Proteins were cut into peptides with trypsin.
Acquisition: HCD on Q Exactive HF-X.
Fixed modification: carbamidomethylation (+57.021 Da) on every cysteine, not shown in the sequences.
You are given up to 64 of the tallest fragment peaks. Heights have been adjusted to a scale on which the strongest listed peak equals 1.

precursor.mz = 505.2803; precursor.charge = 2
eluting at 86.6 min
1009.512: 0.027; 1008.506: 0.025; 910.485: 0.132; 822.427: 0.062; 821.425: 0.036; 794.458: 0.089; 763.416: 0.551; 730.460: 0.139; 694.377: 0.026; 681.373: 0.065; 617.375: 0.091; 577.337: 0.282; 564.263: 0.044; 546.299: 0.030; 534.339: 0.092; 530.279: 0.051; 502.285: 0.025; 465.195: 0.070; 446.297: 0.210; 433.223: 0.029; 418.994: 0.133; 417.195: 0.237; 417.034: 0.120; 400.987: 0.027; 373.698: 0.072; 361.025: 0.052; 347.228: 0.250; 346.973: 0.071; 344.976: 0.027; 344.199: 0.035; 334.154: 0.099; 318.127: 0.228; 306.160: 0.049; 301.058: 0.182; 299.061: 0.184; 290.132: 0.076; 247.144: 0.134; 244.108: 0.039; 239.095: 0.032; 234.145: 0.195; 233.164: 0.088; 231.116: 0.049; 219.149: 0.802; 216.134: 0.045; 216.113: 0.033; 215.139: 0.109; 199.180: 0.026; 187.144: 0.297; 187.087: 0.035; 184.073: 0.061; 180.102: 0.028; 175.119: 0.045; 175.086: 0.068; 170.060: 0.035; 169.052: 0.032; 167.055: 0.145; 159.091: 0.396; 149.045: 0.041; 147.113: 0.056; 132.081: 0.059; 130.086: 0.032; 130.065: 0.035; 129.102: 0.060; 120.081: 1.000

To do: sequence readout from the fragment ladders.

With a charge of 2+, the precursor at m/z 505.2803 amounts to 1008.546 Da as a neutral molecule.

The y-ion series, read from the C-terminus, with a start of 19.018 (water plus a proton):
y1 147.113: +128.095 = K
y2 234.145: +87.032 = S
y3 347.228: +113.083 = L/I
y4 446.297: +99.069 = V
y5 577.337: +131.040 = M
y6 763.416: +186.079 = W
y7 910.485: +147.069 = F
Between the last y ion and the whole peptide (MH+): 99.07 = V

b series (read from the N-terminus; start 1.007, a proton):
b2 247.144: +246.137 = a gap consistent with F + V
b3 433.223: +186.079 = W
b4 564.263: +131.040 = M

The spectrum is assigned to VFWMVLSK, calculated mass 1008.547 Da. The steps do not tell L from I, so the letters chosen there are not shown by the ladders.

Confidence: confident
What each peak is: 147.113 [y1]; 234.145 [y2]; 347.228 [y3]; 446.297 [y4]; 577.337 [y5]; 763.416 [y6]; 910.485 [y7]; 247.144 [b2]; 433.223 [b3]; 564.263 [b4]; 129.102 [y1-H2O]; 130.086 [y1-NH3]; 216.134 [y2-H2O]; 215.139 [y4-NH3(2+)]; 373.698 [y6-NH3(2+)]; 219.149 [a2]; 231.116 [int(MV)]; 290.132 [int(WM-CO)]; 306.160 [int(FW-CO)]; 318.127 [int(WM)]; 334.154 [int(FW)]; 344.199 [int(MVL)]; 417.195 [int(WMV)]; 465.195 [int(FWM)]; 530.279 [int(WMVL)]; 120.081 [imm. F]; 159.091 [imm. W]